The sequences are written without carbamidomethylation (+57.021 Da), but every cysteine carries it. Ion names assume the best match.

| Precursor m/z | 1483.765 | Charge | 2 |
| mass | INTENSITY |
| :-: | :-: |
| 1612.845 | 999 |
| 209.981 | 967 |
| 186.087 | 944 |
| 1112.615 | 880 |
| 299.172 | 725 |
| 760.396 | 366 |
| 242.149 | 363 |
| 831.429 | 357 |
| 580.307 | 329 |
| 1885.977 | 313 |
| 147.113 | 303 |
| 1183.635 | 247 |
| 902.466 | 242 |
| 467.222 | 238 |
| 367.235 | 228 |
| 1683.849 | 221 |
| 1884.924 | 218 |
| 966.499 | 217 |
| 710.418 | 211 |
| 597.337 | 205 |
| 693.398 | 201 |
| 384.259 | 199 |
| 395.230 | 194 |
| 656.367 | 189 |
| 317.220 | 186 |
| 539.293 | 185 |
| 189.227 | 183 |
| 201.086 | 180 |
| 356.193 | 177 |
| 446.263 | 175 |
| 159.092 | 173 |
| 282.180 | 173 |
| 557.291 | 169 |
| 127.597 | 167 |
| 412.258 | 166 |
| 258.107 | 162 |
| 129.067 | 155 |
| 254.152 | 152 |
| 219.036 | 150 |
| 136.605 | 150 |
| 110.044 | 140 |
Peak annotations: 147.113 = y(1) | 159.092 = imm(W) | 186.087 = b(2) | 201.086 = internal EA | 242.149 = internal QL | 258.107 = internal QE | 282.180 = internal APL | 299.172 = b(3) | 317.220 = y(3) | 412.258 = internal LQGL | 446.263 = y(4) | 467.222 = b(5)-NH3 | 557.291 = y(5)-NH3 | 580.307 = b(6)-NH3 | 597.337 = b(6) | 693.398 = b(7)-NH3 | 710.418 = b(7) | 760.396 = y(6) | 831.429 = y(7) | 902.466 = y(8) | 966.499 = b(10)-NH3 | 1112.615 = y(10) | 1183.635 = y(11) | 1612.845 = y(16) | 1683.849 = y(17) | 1884.924 = y(19)
Best candidate: GQLQGLIDSAVSNAPSGSTAPLAAWQEAVK
Confidence in the match: firm, 99%
Calculated mass: 2965.5145 Da | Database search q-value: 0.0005 | Source protein: Phasin (phaP2, Q7WXD2) | Protein's organism: Cupriavidus necator | Measured neutral mass: 2965.515 Da | Residues the ladder does not order: G1-Q2, Q4-L6, D8-V11, S12-N13, P15-T19, P21-L22, W25-Q26, A28-V29

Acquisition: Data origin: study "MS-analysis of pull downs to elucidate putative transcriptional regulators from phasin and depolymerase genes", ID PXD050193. Sample organism: Cupriavidus necator H16. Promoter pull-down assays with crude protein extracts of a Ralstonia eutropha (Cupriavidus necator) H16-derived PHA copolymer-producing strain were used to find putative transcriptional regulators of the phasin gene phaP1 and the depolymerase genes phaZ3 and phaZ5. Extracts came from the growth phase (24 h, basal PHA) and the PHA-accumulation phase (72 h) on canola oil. Recorded for this sample: strain: Re2058/pCB113 (derived from H16); material: promoter pull-down eluate from crude protein extract; medium: mineral salts medium with canola oil and urea; treatment: promoter DNA pull-down. The enzyme used for digestion was trypsin. The experiment used Q Exactive HF as its mass spectrometer. Fragments with a clear isotope pattern were recalculated as singly charged ions.